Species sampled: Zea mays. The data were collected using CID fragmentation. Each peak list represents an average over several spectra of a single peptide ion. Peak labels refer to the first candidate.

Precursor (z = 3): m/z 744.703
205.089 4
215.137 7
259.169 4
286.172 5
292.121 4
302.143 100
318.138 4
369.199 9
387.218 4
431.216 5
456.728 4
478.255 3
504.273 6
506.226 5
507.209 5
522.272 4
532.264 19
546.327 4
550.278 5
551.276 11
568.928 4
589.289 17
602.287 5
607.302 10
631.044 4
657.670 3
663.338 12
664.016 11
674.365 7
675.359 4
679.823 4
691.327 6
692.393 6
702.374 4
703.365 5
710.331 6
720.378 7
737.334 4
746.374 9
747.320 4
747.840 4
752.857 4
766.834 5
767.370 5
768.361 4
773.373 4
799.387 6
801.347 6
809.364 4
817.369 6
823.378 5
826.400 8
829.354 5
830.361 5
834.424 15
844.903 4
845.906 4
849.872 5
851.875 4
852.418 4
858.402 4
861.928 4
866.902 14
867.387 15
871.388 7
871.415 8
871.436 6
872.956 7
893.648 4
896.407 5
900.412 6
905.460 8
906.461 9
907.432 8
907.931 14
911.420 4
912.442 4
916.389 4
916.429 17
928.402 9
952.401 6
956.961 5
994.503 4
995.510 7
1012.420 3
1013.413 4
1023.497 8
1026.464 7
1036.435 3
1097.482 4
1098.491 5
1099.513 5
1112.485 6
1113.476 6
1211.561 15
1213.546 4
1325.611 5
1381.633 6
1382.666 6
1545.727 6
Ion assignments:
205.089 y1 +W
302.143 y2 +P
215.137 b2 +TL
286.172 b3 +A
387.218 b4 +T
550.278 b5 +Y
607.302 b6 +G
720.378 b7 +I
834.424 b8 +N
905.460 b9 +A
866.902 b16++
916.429 b17++ +V
747.840 y13-H2O++
532.264 b5-H2O
589.289 b6-H2O
702.374 b7-H2O
858.402 b16-NH3++
907.432 b17-H2O++
907.931 b17-NH3++
956.961 b18-H2O++
692.393 a7
Candidate: TLATYGINAVC(+57.02)THLGC(+57.02)VVPW (prob. 0.99)
Theoretical neutral mass: 2231.0867 Da
Matched intensity: 38%